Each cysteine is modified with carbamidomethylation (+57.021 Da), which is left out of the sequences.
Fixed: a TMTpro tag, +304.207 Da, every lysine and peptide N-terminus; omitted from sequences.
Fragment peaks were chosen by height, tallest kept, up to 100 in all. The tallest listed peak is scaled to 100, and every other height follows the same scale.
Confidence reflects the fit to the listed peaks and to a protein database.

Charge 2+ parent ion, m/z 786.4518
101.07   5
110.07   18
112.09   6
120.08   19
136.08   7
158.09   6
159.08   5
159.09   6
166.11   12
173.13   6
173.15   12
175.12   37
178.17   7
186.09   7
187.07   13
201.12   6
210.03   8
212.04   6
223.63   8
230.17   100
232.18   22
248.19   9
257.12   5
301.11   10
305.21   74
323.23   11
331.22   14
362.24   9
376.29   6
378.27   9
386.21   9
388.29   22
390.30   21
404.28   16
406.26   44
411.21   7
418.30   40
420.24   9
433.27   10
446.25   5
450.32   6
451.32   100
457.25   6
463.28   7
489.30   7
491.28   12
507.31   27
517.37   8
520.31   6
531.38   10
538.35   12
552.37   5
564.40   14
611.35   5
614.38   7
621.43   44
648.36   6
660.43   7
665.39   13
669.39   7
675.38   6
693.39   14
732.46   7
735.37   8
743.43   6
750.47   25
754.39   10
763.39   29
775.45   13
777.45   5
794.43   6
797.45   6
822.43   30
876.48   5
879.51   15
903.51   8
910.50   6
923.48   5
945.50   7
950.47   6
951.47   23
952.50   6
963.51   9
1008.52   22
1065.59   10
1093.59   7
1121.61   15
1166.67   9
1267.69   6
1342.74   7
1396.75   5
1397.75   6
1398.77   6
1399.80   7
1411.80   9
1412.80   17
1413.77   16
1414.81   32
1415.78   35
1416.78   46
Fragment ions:
* 451.32 = y1 +K
* 564.40 = y2 +L
* 621.43 = y3 +G
* 750.47 = y4 +E
* 879.51 = y5 +E
* 1065.59 = y6 +W
* 406.26 = b1 +T
* 507.31 = b2 +T
* 693.39 = b3 +W
* 822.43 = b4 +E
* 951.47 = b5 +E
* 732.46 = y4-H2O
* 489.30 = b2-H2O
* 675.38 = b3-H2O
* 378.27 = a1
* 665.39 = a3
* 794.43 = a4
* 923.48 = a5
* 777.45 = prec-H2O++
* 159.09 = immonium W
* 305.21 = cleaved tag
Proposed sequence: TTWEEGLK
Confidence: 99%
Mods: only the fixed ones | Molecular formula: C59[13C]14H116N12[15N]4O21 | Calculated mass: 1570.8852 Da | Mass error: +2.4 ppm | Intensity explained: 33% | Bonds covered: 7 of 7 | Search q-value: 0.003 | From protein: Trifunctional UDP-glucose 4,6-dehydratase/UDP-4-keto-6-deoxy-D-glucose 3,5-epimerase/UDP-4-keto-L-rhamnose-reductase RHM1 (RHM1, Q9SYM5) | Location: 306-313

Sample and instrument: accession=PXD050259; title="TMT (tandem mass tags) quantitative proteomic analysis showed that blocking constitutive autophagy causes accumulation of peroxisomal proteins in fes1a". Species sampled: Arabidopsis thaliana. Experimental condition: material: seedlings; medium: MS solid medium. Protein digestion was performed with trypsin. These are HCD spectra acquired on Q Exactive HF.